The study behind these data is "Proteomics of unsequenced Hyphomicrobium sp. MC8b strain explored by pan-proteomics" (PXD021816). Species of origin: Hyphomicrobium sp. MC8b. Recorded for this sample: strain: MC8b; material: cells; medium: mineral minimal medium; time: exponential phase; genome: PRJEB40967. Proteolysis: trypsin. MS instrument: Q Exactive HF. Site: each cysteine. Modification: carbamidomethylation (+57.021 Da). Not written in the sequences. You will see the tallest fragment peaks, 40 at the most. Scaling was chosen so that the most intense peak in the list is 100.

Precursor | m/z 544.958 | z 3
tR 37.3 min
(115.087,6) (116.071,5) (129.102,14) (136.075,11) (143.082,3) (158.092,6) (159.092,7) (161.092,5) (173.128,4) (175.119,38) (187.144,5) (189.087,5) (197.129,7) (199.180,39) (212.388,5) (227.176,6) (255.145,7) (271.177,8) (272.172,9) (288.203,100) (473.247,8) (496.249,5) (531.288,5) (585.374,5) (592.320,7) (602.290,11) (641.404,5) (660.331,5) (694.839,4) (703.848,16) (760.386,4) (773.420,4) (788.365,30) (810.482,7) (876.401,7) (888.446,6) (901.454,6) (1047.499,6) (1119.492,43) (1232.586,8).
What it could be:
1. IISSTSRDLEQDIR [99%]
Matched intensity: 52%
Backbone bonds with an ion: 8 of 13
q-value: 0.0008
Protein match: Two-component system, NtrC family, nitrogen regulation response regulator NtrX (SAMN04488557_4015, A0A1I7NWG6)
Position in protein: 275-288
Annotated peaks: y2 (288.203); a2 (199.180); y1 (175.119); y12++ (703.848); y2-NH3 (271.177); y7 (888.446); y1-NH3 (158.092); b2 (227.176); int. ST-CO (161.092); int. ST (189.087); y5 (660.331); y4 (531.288); y6 (773.420); y12-H2O++ (694.839); y13++ (760.386)